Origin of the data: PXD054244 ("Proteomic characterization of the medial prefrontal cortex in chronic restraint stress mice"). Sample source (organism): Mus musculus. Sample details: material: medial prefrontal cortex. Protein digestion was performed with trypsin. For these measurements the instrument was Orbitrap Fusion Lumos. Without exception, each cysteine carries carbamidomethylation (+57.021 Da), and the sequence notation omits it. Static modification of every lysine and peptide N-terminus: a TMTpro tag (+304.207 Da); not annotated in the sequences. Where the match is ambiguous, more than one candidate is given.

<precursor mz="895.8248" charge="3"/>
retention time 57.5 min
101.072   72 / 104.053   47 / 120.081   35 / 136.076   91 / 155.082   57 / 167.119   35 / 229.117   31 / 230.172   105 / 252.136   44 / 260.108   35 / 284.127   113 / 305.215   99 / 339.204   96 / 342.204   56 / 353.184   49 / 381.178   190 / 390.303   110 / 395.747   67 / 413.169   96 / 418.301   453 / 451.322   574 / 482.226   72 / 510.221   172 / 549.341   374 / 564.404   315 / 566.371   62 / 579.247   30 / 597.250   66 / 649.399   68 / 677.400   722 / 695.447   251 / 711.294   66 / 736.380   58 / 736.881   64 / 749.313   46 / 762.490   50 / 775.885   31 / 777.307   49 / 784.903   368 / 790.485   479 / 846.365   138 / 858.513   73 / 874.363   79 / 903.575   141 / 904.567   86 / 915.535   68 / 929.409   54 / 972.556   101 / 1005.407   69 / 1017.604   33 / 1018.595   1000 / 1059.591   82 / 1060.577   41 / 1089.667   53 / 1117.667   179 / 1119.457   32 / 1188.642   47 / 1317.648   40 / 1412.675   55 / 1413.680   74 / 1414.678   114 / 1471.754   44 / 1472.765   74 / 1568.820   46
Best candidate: IMQLLDVPPGEESGGYMIK
Probability: 0.99
Chemical formula: C108[13C]14H199N23[15N]4O35S2 | Precursor mass error: +4.1 ppm | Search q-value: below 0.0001 | From protein: Phenylalanine--tRNA ligase beta subunit (Farsb, Q9WUA2) | Position in protein: 518-536 | Neutral mass: 2684.453 Da | Order not shown by the fragments: P9-E11
Explained peaks: 451.322 y_1 +K, 564.404 y_2 +I, 695.447 y_3 +M, 858.513 y_4 +Y, 915.535 y_5 +G, 972.556 y_6 +G, 1059.591 y_7 +S, 1188.642 y_8 +E, 1471.754 y_11 +PGE, 736.380 y_11(2+), 1568.820 y_12 +P, 784.903 y_12(2+), 418.301 b_1 +I, 549.341 b_2 +M, 677.400 b_3 +Q, 790.485 b_4 +L, 903.575 b_5 +L, 1018.595 b_6 +D, 1117.667 b_7 +V, 390.303 a_1, 649.399 a_3, 762.490 a_4, 1089.667 a_7, 155.082 PG internal, 229.117 LD internal, 252.136 PPG internal, 260.108 MQ internal, 284.127 PGE internal, 342.204 LLD internal, 381.178 PPGE internal, 413.169 PGEE internal, 510.221 PPGEE internal, 101.072 imm Q, 104.053 imm M, 136.076 imm Y, 305.215 whole tag, 736.881 y_11(2+) isotope, 1472.765 y_11 isotope